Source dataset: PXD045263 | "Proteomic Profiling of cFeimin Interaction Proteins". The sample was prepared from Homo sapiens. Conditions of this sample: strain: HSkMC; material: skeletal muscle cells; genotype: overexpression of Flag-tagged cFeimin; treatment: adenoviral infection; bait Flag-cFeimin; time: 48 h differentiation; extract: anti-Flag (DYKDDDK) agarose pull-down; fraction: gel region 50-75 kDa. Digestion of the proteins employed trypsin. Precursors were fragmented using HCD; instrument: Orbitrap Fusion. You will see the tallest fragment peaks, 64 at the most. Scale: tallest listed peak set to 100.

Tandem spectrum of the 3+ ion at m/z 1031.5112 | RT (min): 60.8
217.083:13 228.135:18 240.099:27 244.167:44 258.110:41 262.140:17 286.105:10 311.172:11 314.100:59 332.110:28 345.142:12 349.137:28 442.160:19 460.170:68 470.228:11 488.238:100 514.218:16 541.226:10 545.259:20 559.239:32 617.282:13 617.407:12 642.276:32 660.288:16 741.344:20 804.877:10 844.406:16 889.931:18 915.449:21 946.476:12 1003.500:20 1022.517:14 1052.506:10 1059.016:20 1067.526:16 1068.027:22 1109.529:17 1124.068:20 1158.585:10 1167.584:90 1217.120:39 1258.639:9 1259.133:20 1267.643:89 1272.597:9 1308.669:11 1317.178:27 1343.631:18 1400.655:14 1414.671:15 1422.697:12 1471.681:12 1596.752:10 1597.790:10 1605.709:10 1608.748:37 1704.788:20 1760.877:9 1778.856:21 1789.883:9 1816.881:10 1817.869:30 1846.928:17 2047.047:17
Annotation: 262.140 y2 +DK, 488.238 y4 +PE, 617.282 y5 +E, 844.406 y7 +NL, 915.449 y8 +A, 1109.529 y9 +H(+57.02), 1272.597 y10 +Y, 1343.631 y11 +A, 1400.655 y12 +G, 1471.681 y13 +A, 1608.748 y14 +H, 804.877 y14^2, 1778.856 y16 +GI, 889.931 y16^2, 946.476 y17^2 +L, 1003.500 y18^2 +N, 1067.526 y19^2 +Q, 1124.068 y20^2 +L, 1167.584 y21^2 +S, 1217.120 y22^2 +V, 1267.643 y23^2 +T, 1317.178 y24^2 +V, 332.110 b3 +DSE, 460.170 b4 +Q, 559.239 b5 +V, 660.288 b6 +T, 470.228 y4-18, 1059.016 y19-17^2, 1158.585 y21-18^2, 1258.639 y23-18^2, 1259.133 y23-17^2, 1308.669 y24-17^2, 314.100 b3-18, 442.160 b4-18, 541.226 b5-18, 642.276 b6-18, 741.344 b7-18, 217.083 int(SE), 228.135 int(QV), 240.099 int(EQ-18), 258.110 int(EQ), 345.142 int(SEQ), 1068.027 y19^2 M+1
Shortlist:
- DSEQVTVSLQNLGIHAGAYH(+57.02)ANLEPEDK - low
Measured neutral mass: 3091.512 Da